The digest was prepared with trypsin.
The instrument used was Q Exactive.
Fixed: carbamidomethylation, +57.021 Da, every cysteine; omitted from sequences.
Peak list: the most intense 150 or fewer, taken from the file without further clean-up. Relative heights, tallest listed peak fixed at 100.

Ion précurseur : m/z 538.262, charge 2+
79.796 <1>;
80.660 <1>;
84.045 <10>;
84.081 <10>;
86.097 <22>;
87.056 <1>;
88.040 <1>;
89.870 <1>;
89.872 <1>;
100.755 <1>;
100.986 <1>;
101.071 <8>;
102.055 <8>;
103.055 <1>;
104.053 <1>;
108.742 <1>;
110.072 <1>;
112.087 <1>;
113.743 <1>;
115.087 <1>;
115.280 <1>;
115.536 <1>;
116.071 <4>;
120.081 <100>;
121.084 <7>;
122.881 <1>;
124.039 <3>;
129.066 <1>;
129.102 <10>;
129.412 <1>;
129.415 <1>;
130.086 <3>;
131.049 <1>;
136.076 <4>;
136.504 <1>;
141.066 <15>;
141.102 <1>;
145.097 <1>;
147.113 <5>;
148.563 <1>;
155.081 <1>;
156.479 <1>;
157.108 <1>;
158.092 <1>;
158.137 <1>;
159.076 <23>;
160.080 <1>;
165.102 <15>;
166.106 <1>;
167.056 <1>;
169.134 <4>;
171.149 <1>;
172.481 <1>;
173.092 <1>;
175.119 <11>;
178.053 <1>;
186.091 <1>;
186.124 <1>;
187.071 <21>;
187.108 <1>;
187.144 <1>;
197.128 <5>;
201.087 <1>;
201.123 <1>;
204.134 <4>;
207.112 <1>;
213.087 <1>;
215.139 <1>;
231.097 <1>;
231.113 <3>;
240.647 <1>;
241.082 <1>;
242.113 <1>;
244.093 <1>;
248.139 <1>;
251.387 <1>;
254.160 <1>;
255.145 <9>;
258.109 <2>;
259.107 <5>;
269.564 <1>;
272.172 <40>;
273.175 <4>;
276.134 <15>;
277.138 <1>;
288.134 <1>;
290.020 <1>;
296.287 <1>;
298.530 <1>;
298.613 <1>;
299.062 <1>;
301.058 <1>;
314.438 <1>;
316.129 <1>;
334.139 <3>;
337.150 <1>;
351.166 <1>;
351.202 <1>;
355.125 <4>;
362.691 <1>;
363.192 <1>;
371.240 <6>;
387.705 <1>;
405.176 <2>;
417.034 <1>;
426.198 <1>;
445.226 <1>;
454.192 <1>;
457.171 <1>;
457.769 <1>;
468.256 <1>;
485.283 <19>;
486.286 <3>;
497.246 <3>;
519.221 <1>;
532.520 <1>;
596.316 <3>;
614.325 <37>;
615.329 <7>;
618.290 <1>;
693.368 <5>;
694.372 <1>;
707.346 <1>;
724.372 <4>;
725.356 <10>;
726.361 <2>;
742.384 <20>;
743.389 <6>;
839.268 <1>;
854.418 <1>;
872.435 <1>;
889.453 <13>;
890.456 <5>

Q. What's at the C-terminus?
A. Arginine [R].

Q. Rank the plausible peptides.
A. GEFQENVPR (very strong)

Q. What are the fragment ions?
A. 175.119 is y1; 272.172 is y2; 371.240 is y3; 485.283 is y4; 614.325 is y5; 742.384 is y6; 889.453 is y7; 445.226 is y7^2+; 187.071 is b2; 334.139 is b3; 157.108 is y1-H2O; 158.092 is y1-NH3; 254.160 is y2-H2O; 255.145 is y2-NH3; 468.256 is y4-NH3; 596.316 is y5-H2O; 724.372 is y6-H2O; 725.356 is y6-NH3; 362.691 is y6-H2O^2+; 316.129 is b3-H2O; 159.076 is a2; 169.134 is internal VP-CO; 197.128 is internal VP; 244.093 is internal EN; 248.139 is internal FQ-CO; 258.109 is internal QE; 276.134 is internal FQ; 405.176 is internal EFQ; 519.221 is internal FQEN; 84.045 is immonium E-H2O; 87.056 is immonium N; 101.071 is immonium Q; 102.055 is immonium E; 112.087 is immonium R-NH3; 120.081 is immonium F; 121.084 is immonium F M+1; 160.080 is a2 M+1; 273.175 is y2 M+1; 277.138 is internal FQ M+1; 486.286 is y4 M+1; 615.329 is y5 M+1; 726.361 is y6-NH3 M+1; 743.389 is y6 M+1; 890.456 is y7 M+1

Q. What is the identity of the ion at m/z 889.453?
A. m/z 889.453 corresponds to y7, i.e. the last 7 residues (FQENVPR), charge 1+.

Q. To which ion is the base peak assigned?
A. m/z: 120.081 | Ion: immonium F | Description: the immonium ion of phenylalanine

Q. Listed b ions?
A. b2 and b3.

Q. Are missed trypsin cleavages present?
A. There are none.